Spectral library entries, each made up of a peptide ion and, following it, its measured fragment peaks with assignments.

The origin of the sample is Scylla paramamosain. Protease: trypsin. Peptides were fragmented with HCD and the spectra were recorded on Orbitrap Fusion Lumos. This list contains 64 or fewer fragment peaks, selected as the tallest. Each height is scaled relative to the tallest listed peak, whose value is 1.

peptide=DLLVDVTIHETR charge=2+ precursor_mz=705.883
1. 102.055, 0.164 = immonium E
2. 110.071, 1.000 = immonium H
3. 116.071, 0.051
4. 120.081, 0.239
5. 124.039, 0.140
6. 127.087, 0.139
7. 129.102, 0.117
8. 130.065, 0.159
9. 132.081, 0.062
10. 136.076, 0.193
11. 141.066, 0.339
12. 145.097, 0.045
13. 155.082, 0.050
14. 158.092, 0.095 = y1-NH3
15. 159.076, 0.345
16. 159.092, 0.576
17. 166.061, 0.058
18. 170.060, 0.046
19. 173.092, 0.049
20. 175.086, 0.043
21. 175.119, 0.500 = y1
22. 178.303, 0.218
23. 183.113, 0.061
24. 185.165, 0.077 = internal LV-CO
25. 187.071, 0.243
26. 187.108, 0.130 = internal VD-CO
27. 195.087, 0.108
28. 197.128, 0.046
29. 201.123, 0.754 = a2
30. 209.140, 0.043
31. 212.103, 0.043
32. 213.160, 0.050 = internal LV
33. 215.102, 0.051 = internal VD
34. 216.098, 0.047
35. 217.133, 0.117
36. 221.103, 0.050
37. 229.118, 0.477 = b2
38. 237.134, 0.052
39. 245.076, 0.053
40. 245.128, 0.084
41. 251.150, 0.070 = internal IH
42. 267.109, 0.080 = internal HE
43. 273.119, 0.049
44. 276.166, 0.151 = y2
45. 296.150, 0.053
46. 302.098, 0.158
47. 324.145, 0.135
48. 328.187, 0.068 = internal LVD
49. 342.202, 0.103 = b3
50. 403.230, 0.072
51. 421.194, 0.064
52. 525.241, 0.075 = y4-NH3
53. 532.272, 0.160
54. 542.268, 0.132 = y4
55. 655.353, 0.091 = y5
56. 756.399, 0.232
57. 841.380, 0.130
58. 855.468, 0.274 = y7
59. 953.468, 0.052 = y8-NH3
60. 970.494, 0.449 = y8
61. 1027.454, 0.075
62. 1028.457, 0.080
63. 1069.562, 0.289 = y9
64. 1182.650, 0.083 = y10
Conf.: 0.99

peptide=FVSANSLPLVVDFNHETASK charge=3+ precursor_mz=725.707
1. 110.071, 0.225 = immonium H
2. 120.081, 1.000 = immonium F
3. 127.087, 0.056
4. 129.102, 0.096 = y1-H2O
5. 131.082, 0.051
6. 136.076, 0.091
7. 141.066, 0.113
8. 159.076, 0.224
9. 159.092, 0.064
10. 166.086, 0.058
11. 175.119, 0.072
12. 183.113, 0.059
13. 183.149, 0.191
14. 184.072, 0.074
15. 187.071, 0.065
16. 191.118, 0.160
17. 202.082, 0.067
18. 211.144, 0.249
19. 213.087, 0.051
20. 216.098, 0.055
21. 219.113, 0.159
22. 219.149, 0.502 = a2
23. 244.093, 0.116
24. 247.144, 0.115 = b2
25. 255.109, 0.063 = internal SAN-H2O
26. 258.109, 0.123
27. 267.109, 0.046
28. 269.125, 0.096
29. 270.109, 0.049
30. 273.119, 0.084 = internal SAN
31. 287.135, 0.105
32. 297.119, 0.139
33. 297.156, 0.079 = internal NSL-H2O
34. 298.140, 0.125
35. 310.213, 0.105 = internal PLV
36. 313.155, 0.141
37. 315.130, 0.222
38. 315.166, 0.131 = internal NSL
39. 316.165, 0.056 = b3-H2O
40. 341.182, 0.080
41. 342.141, 0.128
42. 343.161, 0.083
43. 360.152, 0.072 = internal SANS
44. 368.193, 0.069
45. 369.177, 0.155
46. 386.203, 0.180 = internal ANSL
47. 396.188, 0.048
48. 406.230, 0.047 = y4
49. 414.198, 0.086
50. 434.203, 0.091
51. 445.208, 0.126
52. 462.198, 0.095
53. 516.245, 0.071
54. 533.272, 0.056
55. 535.273, 0.052 = y5
56. 643.247, 0.044
57. 672.331, 0.091 = y6
58. 742.315, 0.043
59. 786.374, 0.059 = y7
60. 933.443, 0.068 = y8
61. 1048.469, 0.098 = y9
62. 1147.538, 0.109 = y10
63. 1246.607, 0.063 = y11
64. 1456.744, 0.096 = y13
Conf.: 0.99

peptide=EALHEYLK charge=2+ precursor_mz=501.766
1. 102.055, 0.126 = a1
2. 110.071, 1.000 = immonium H
3. 112.087, 0.058
4. 115.087, 0.077
5. 120.081, 0.166
6. 127.087, 0.197
7. 129.102, 0.494 = y1-H2O
8. 130.086, 0.355 = y1-NH3
9. 136.076, 0.362 = immonium Y
10. 147.113, 0.357 = y1
11. 155.082, 0.154
12. 158.092, 0.095
13. 166.061, 0.077
14. 173.092, 0.236 = a2
15. 173.128, 0.072
16. 175.119, 0.491
17. 178.300, 0.074
18. 178.306, 0.146
19. 183.076, 0.100 = b2-H2O
20. 187.144, 0.191
21. 201.087, 0.153 = b2
22. 201.123, 0.068
23. 209.103, 0.060
24. 215.139, 0.133
25. 221.103, 0.156
26. 223.155, 0.109 = internal LH-CO
27. 235.119, 0.058
28. 239.114, 0.106 = internal HE-CO
29. 242.150, 0.054
30. 243.134, 0.054
31. 249.098, 0.158 = internal HE-H2O
32. 251.150, 0.184 = internal LH
33. 260.197, 0.111 = y2
34. 262.151, 0.146
35. 267.109, 0.297 = internal HE
36. 274.188, 0.149
37. 293.113, 0.081 = internal EY
38. 308.172, 0.056
39. 322.187, 0.090 = internal ALH
40. 345.184, 0.173 = y5^2
41. 380.193, 0.145 = internal LHE
42. 405.225, 0.167
43. 412.162, 0.134 = internal HEY-H2O
44. 423.235, 0.059 = a4
45. 423.260, 0.145 = y3
46. 430.172, 0.162 = internal HEY
47. 433.219, 0.276 = b4-H2O
48. 448.217, 0.053
49. 451.230, 0.117 = b4
50. 515.260, 0.072
51. 534.266, 0.102
52. 543.256, 0.144 = internal LHEY
53. 552.303, 0.138 = y4
54. 562.262, 0.453 = b5-H2O
55. 580.272, 0.148 = b5
56. 618.847, 0.124
57. 621.382, 0.080
58. 689.361, 0.229 = y5
59. 697.331, 0.083
60. 725.325, 0.198 = b6-H2O
61. 743.333, 0.069 = b6
62. 745.439, 0.062
63. 760.395, 0.123
64. 788.447, 0.059
Conf.: 0.99

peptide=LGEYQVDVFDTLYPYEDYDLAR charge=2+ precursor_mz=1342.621
1. 102.055, 0.093 = immonium E
2. 110.071, 0.112
3. 120.081, 0.115 = immonium F
4. 136.076, 0.731 = immonium Y
5. 158.092, 0.099 = y1-NH3
6. 171.113, 0.304 = b2
7. 175.119, 0.586 = y1
8. 178.303, 0.133
9. 181.097, 0.188
10. 183.113, 0.128
11. 187.071, 0.247 = internal GE
12. 187.108, 0.087 = internal VD-CO
13. 215.103, 0.095 = internal VD
14. 228.134, 0.089 = internal QV
15. 229.129, 0.119 = y2-NH3
16. 233.128, 0.215 = internal YP-CO
17. 246.156, 0.126 = y2
18. 247.108, 0.191
19. 261.123, 0.203 = internal YP
20. 265.118, 0.099 = internal EY-CO
21. 272.161, 0.079 = a3
22. 275.103, 0.176 = internal EY-H2O
23. 279.098, 0.099 = internal DY
24. 292.129, 0.613 = internal YQ
25. 293.113, 0.161 = internal EY
26. 300.155, 0.526 = b3
27. 312.155, 0.093
28. 325.151, 0.110
29. 326.135, 0.110
30. 343.161, 0.124 = internal QVD
31. 346.139, 0.136 = internal FDT-H2O
32. 350.135, 0.210 = internal GEY
33. 354.202, 0.118
34. 359.240, 1.000 = y3
35. 362.171, 0.075 = internal DVF
36. 364.150, 0.102 = internal FDT
37. 390.166, 0.184 = internal PYE
38. 394.124, 0.100 = internal DYD
39. 397.208, 0.080
40. 403.161, 0.121
41. 408.140, 0.081 = internal YED
42. 435.224, 0.149 = a4
43. 457.241, 0.081 = y4-NH3
44. 463.218, 0.169 = b4
45. 474.267, 0.116 = y4
46. 478.193, 0.079 = internal GEYQ
47. 489.198, 0.077
48. 505.193, 0.334 = internal PYED
49. 506.224, 0.092 = internal YQVD
50. 560.235, 0.077
51. 591.278, 0.078 = b5
52. 637.330, 0.946 = y5
53. 640.261, 0.098
54. 668.256, 0.134 = internal PYEDY
55. 752.357, 0.298 = y6
56. 765.272, 0.075
57. 783.282, 0.331 = internal PYEDYD
58. 881.398, 0.081 = y7
59. 1141.516, 0.954 = y9
60. 1304.579, 0.334 = y10
61. 1417.663, 0.131 = y11
62. 1518.711, 0.337 = y12
63. 1633.738, 0.105 = y13
64. 1780.807, 0.145 = y14
Conf.: 0.99

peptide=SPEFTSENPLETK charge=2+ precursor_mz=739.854
1. 102.055, 0.250 = immonium E
2. 110.071, 0.368
3. 115.087, 0.074
4. 120.081, 0.415 = immonium F
5. 127.087, 0.201
6. 129.102, 0.283 = y1-H2O
7. 130.086, 0.095 = y1-NH3
8. 136.076, 0.347
9. 141.066, 0.110
10. 147.113, 0.131 = y1
11. 157.097, 0.662 = a2
12. 167.082, 0.077 = b2-H2O
13. 171.076, 0.075
14. 173.128, 0.134
15. 175.119, 0.201
16. 178.305, 0.143
17. 182.081, 0.073
18. 183.149, 0.215
19. 185.092, 0.604 = b2
20. 186.087, 0.180
21. 199.071, 0.080
22. 199.108, 0.268
23. 201.087, 0.105
24. 201.123, 0.096
25. 211.144, 0.174
26. 212.103, 0.130
27. 213.087, 0.075
28. 217.082, 0.103
29. 217.134, 1.000
30. 226.119, 0.324
31. 227.103, 0.483
32. 231.113, 0.107
33. 244.093, 0.098
34. 245.129, 0.687
35. 248.161, 0.270 = y2
36. 249.123, 0.188
37. 263.139, 0.086
38. 278.114, 0.136
39. 296.124, 0.228 = b3-H2O
40. 313.123, 0.075
41. 314.135, 0.396 = b3
42. 319.140, 0.173
43. 329.150, 0.526
44. 331.125, 0.095 = internal SEN
45. 340.187, 0.278 = internal PLE
46. 341.182, 0.074
47. 359.193, 0.272 = y3-H2O
48. 374.172, 0.076 = internal PEF
49. 377.204, 0.111 = y3
50. 426.202, 0.421
51. 432.173, 0.076 = internal TSEN
52. 433.208, 0.072
53. 441.234, 0.100 = internal PLET
54. 540.235, 0.127
55. 569.329, 0.086 = y5-H2O
56. 587.340, 0.432 = y5
57. 697.435, 0.149
58. 701.385, 0.080 = y6
59. 702.385, 0.087
60. 917.458, 0.073 = y8
61. 918.462, 0.087
62. 1018.506, 0.079 = y9
63. 1019.508, 0.141
64. 1166.577, 0.105
Conf.: 0.99

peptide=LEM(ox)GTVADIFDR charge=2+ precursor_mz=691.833
1. 102.055, 0.110 = immonium E
2. 110.071, 1.000
3. 112.087, 0.062 = immonium R-NH3
4. 120.081, 0.560 = immonium F
5. 127.087, 0.241
6. 129.102, 0.224
7. 130.065, 0.121
8. 136.076, 0.486
9. 141.066, 0.077
10. 143.118, 0.068
11. 155.081, 0.059
12. 156.077, 0.079
13. 158.092, 0.088 = y1-NH3
14. 159.076, 0.113
15. 159.092, 0.445
16. 166.061, 0.091
17. 167.092, 0.058
18. 171.113, 0.075
19. 175.086, 0.081
20. 175.119, 0.670 = y1
21. 178.302, 0.393
22. 183.149, 0.095
23. 187.071, 0.099
24. 195.076, 0.087
25. 195.087, 0.059
26. 201.123, 0.115
27. 205.064, 0.092
28. 211.144, 0.059
29. 213.087, 0.063
30. 215.139, 0.193 = a2
31. 217.133, 0.092
32. 221.103, 0.072
33. 223.155, 0.085
34. 226.118, 0.066
35. 229.118, 0.062
36. 235.119, 0.092
37. 243.134, 0.132 = b2
38. 245.077, 0.078
39. 248.114, 0.074
40. 251.150, 0.124
41. 259.075, 0.088
42. 263.139, 0.120
43. 273.119, 0.076 = y2-NH3
44. 288.101, 0.068
45. 290.146, 0.076 = y2
46. 302.098, 0.065
47. 346.114, 0.059
48. 420.187, 0.063 = y3-NH3
49. 437.214, 0.099 = y3
50. 483.198, 0.069
51. 511.193, 0.061
52. 532.271, 0.085
53. 550.298, 0.351 = y4
54. 571.283, 0.061
55. 665.323, 0.101 = y5
56. 704.319, 0.139
57. 736.362, 0.347 = y6
58. 750.415, 0.085
59. 835.429, 0.241 = y7
60. 841.378, 0.093
61. 936.479, 0.085 = y8
62. 975.484, 0.066 = y9-H2O
63. 993.499, 0.282 = y9
64. 1076.521, 0.121
Conf.: 0.99